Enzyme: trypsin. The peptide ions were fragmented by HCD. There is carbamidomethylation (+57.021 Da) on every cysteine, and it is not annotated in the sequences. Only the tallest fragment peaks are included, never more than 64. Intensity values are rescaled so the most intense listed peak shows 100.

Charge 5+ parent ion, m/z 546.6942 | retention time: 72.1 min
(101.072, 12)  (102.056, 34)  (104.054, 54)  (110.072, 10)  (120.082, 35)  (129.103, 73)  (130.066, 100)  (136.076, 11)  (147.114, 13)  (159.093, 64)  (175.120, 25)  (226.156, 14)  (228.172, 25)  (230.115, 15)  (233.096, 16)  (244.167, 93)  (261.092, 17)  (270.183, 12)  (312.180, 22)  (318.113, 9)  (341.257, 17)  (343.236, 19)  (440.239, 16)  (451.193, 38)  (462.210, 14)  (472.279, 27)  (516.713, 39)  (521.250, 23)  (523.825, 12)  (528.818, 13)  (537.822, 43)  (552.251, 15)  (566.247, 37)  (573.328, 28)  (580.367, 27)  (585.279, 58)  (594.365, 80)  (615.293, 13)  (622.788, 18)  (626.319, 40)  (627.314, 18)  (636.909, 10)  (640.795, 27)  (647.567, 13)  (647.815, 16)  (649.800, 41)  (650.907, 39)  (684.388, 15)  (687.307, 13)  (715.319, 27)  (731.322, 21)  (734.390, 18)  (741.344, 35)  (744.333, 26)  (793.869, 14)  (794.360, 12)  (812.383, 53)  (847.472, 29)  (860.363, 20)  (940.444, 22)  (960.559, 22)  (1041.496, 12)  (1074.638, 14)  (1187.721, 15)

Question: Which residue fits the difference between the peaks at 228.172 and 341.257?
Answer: Gap 113.085: leucine or isoleucine (L/I), residue mass 113.084.

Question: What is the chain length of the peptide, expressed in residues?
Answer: A total of 24 residues.

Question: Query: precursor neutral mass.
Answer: Subtract 1.00728 from the m/z and multiply the result by 5: 2728.435 Da.

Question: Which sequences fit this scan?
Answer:
1. VKIPLDHGTLLIMEGATQADWQHR - 99%

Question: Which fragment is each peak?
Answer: 175.120 -> y1 | 312.180 -> y2 | 440.239 -> y3 | 626.319 -> y4 | 741.344 -> y5 | 812.383 -> y6 | 940.444 -> y7 | 1041.496 -> y8 | 521.250 -> y8^2 | 585.279 -> y10^2 | 649.800 -> y11^2 | 715.319 -> y12^2 | 228.172 -> b2 | 341.257 -> b3 | 1074.638 -> b10 | 537.822 -> b10^2 | 1187.721 -> b11 | 594.365 -> b11^2 | 650.907 -> b12^2 | 462.210 -> y7-NH3^2 | 640.795 -> y11-H2O^2 | 472.279 -> b9-H2O^2 | 528.818 -> b10-H2O^2 | 230.115 -> internal-TQ | 233.096 -> internal-ME-CO | 261.092 -> internal-ME | 318.113 -> internal-MEG | 101.072 -> Imm-Q | 102.056 -> Imm-E | 104.054 -> Imm-M | 110.072 -> Imm-H | 159.093 -> Imm-W

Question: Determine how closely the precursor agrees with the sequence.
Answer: The mass error is +8.3 ppm, as the calculated m/z is 546.6897.

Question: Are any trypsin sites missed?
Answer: The sequence shows 1: after K2.

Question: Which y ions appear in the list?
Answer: y1, y2, y3, y4, y5, y6, y7, y8, y10, y11 and y12.

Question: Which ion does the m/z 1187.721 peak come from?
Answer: It is b11 at m/z 1187.721: the first 11 residues (VKIPLDHGTLL), charge 1+.